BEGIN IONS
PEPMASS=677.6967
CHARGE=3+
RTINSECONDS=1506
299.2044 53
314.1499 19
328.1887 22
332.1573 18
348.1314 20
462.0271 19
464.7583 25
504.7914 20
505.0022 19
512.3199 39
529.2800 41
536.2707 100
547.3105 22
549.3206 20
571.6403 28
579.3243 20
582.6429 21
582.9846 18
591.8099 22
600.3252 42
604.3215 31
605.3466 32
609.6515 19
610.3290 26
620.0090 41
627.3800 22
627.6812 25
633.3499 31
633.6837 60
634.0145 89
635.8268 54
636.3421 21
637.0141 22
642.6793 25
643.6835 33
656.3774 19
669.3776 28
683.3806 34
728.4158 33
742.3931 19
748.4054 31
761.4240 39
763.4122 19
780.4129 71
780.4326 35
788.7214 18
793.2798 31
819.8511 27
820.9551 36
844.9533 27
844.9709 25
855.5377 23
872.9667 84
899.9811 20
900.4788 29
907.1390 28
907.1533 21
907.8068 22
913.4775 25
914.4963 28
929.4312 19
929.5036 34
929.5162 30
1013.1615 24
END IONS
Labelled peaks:
536.2707,y_5
761.4240,y_7 +PK
780.4129,y_18^2
872.9667,y_20^2 +GK
929.5162,y_21^2 +L
620.0090,y_21^3
529.2800,b_5
742.3931,b_8 +GVG
600.3252,b_14^2
635.8268,b_15^2 +A
748.4054,b_17^2 +PK
579.3243,y_12-H2O^2
636.3421,y_14-H2O^2
591.8099,b_14-NH3^2
656.3774,internal-PKPSFV
Possible sequences:
1. [+42.0106]-MLGKGGVGGGGGTKAPKPSFVS - high
Modified residues: acetylation on the N-terminus; Calculated monoisotopic mass: 2030.0619 Da; Intensity explained: 32%; Backbone bonds with an ion: 8 of 21; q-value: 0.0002; Taxon: Mus musculus; Order not fixed by the main ion series: G3-K4, G6-G8, G9-K14, P16-K17, P18-S22

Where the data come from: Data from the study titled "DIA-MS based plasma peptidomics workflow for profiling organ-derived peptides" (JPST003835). The material is from Mus musculus. Conditions of this sample: material: kidney; extract: endogenous peptide extract. Proteolytic digestion was not part of the sample preparation. Data acquired on timsTOF HT.